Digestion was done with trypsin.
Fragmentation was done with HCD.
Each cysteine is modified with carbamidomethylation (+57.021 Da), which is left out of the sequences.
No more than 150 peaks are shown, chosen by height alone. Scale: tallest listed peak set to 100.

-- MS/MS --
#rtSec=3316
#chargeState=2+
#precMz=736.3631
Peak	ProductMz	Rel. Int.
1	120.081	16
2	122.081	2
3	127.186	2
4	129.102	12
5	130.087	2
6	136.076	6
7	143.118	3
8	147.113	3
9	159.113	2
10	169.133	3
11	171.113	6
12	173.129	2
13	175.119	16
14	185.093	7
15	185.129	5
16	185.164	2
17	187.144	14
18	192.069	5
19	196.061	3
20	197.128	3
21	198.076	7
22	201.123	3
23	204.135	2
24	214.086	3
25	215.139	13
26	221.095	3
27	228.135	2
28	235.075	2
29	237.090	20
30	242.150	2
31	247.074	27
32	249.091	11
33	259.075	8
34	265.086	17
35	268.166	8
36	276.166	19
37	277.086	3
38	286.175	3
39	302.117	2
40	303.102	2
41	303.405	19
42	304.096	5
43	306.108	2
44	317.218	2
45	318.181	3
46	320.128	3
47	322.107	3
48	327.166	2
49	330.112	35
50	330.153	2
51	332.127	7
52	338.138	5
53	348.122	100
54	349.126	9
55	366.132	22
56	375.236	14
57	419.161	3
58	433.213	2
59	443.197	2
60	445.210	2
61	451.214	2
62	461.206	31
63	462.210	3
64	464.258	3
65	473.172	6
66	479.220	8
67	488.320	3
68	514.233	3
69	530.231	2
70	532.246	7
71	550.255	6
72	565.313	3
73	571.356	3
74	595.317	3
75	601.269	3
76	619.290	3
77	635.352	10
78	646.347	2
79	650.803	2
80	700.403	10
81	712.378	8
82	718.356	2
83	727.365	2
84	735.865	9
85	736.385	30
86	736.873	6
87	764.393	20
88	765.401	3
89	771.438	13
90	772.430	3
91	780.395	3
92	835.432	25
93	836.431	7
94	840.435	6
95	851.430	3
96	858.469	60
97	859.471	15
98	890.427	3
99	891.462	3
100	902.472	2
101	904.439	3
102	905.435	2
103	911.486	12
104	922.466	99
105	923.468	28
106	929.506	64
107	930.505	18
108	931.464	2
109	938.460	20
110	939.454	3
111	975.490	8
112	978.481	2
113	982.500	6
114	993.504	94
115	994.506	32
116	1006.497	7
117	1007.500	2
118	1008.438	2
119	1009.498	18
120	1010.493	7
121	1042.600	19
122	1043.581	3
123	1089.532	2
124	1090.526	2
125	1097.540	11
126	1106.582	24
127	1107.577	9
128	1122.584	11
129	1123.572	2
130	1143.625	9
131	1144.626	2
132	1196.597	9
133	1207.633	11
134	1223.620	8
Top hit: M[Dioxidation]TTLASAEM[Oxidation]IVTR (strong)
Modifications: dioxidation on M1 and oxidation on M9
Formula: C59H106N16O23S2
Calculated monoisotopic mass: 1470.7058 Da
Precursor mass error: +4.0 ppm
Explained intensity: 67%
Cleavages seen: 11 of 12
Observed mass: 1470.712 Da
Peak annotations:
348.122  b3-H2O
922.466  y8
993.504  y9
929.506  y9-CH4SO
858.469  y8-CH4SO
994.506  y9 isotope
461.206  b4-H2O
923.468  y8 isotope
247.074  b2-H2O
835.432  y7
1106.582  y10
366.132  b3
764.393  y6
237.090  a2
276.166  y2
930.505  y9-CH4SO isotope
265.086  b2
175.119  y1
859.471  y8-CH4SO isotope
187.144  int(TL-CO)
375.236  y3
771.438  y7-CH4SO
215.139  int(TL)
1207.633  y11
249.091  int(EM[Oxidation]-CO)
635.352  y5
700.403  y6-CH4SO
1107.577  y10 isotope
349.126  b3-H2O isotope
479.220  b4
975.490  y9-H2O
259.075  int(EM[Oxidation]-H2O)
268.166  int(TLA-H2O)
836.431  y7 isotope
532.246  b5-H2O
550.255  b5
338.138  a3
185.129  int(LA)
197.128  int(TL-H2O)
595.317  y11-H2O++
277.086  int(EM[Oxidation])
286.175  int(TLA)
488.320  y4
765.401  y6 isotope
571.356  y5-CH4SO
201.123  int(VT)
462.210  b4-H2O isotope
173.129  int(VT-CO)